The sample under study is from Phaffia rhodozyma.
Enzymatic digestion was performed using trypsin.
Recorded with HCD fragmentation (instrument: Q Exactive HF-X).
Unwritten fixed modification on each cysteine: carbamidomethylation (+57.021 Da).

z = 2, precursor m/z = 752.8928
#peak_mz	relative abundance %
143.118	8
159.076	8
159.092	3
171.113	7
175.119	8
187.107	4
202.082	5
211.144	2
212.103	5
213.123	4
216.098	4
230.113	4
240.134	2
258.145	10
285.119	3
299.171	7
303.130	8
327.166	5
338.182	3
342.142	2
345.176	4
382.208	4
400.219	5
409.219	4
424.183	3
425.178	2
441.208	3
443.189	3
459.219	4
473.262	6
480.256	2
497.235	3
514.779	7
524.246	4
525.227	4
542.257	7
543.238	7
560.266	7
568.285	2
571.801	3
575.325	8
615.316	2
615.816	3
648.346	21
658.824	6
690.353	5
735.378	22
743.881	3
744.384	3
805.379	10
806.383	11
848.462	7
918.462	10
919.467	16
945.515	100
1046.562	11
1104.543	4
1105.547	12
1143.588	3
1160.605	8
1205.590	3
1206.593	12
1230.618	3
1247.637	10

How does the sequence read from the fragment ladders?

Taking the precursor at m/z 752.8928 with its charge of 2+, we get a neutral mass of 1503.771 Da.

y series, reading in from the C-terminus, initial value water plus a proton (19.018):
y1 175.119: +156.101 = R
y2 338.182: +163.063 = Y
y3 409.219: +71.037 = A
y4 480.256: +71.037 = A
y6 648.346: +168.090 = possibly A + P (order not shown)
y7 735.378: +87.032 = S
y8 848.462: +113.084 = L/I
y9 945.515: +97.053 = P
y10 1046.562: +101.047 = T
y11 1160.605: +114.043 = N
y12 1247.637: +87.032 = S
Subtracting the last y ion from MH+: 257.14 = possibly E + K, or R + T (order not shown)

Start at 1.007 (a proton) and follow the b series from the N-terminus:
b2 159.076: +158.069 = possibly A + S, or G + T (order not shown)
b3 258.145: +99.069 = V
b4 345.176: +87.031 = S
b5 459.219: +114.043 = N
b6 560.266: +101.047 = T

These singly charged ions give only part of the sequence: [gap 158.069]VSNTPLS[gap 168.090]AAYR. L is written for L/I.

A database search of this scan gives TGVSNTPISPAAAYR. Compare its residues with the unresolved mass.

158.069 = TG (calculated 158.069)
168.090 = PA (calculated 168.090)
Whole peptide: calculated 1503.768 Da, measured 1503.771.

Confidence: high
Peaks accounted for:
159.076 → b2
175.119 → y1
187.107 → int VS
202.082 → int SN
211.144 → int PI
216.098 → int NT
240.134 → b3-H2O
258.145 → b3
285.119 → int SNT-H2O
303.130 → int SNT
327.166 → b4-H2O
338.182 → y2
345.176 → b4
409.219 → y3
441.208 → b5-H2O
459.219 → b5
473.262 → y9^2
480.256 → y4
514.779 → y10-H2O^2
542.257 → b6-H2O
543.238 → b6-NH3
560.266 → b6
571.801 → y11-H2O^2
615.316 → y12-H2O^2
615.816 → y12-H2O^2 isotope
648.346 → y6
735.378 → y7
743.881 → precursor-H2O^2
744.384 → precursor-NH3^2
848.462 → y8
945.515 → y9
1046.562 → y10
1143.588 → y11-NH3
1160.605 → y11
1230.618 → y12-NH3
1247.637 → y12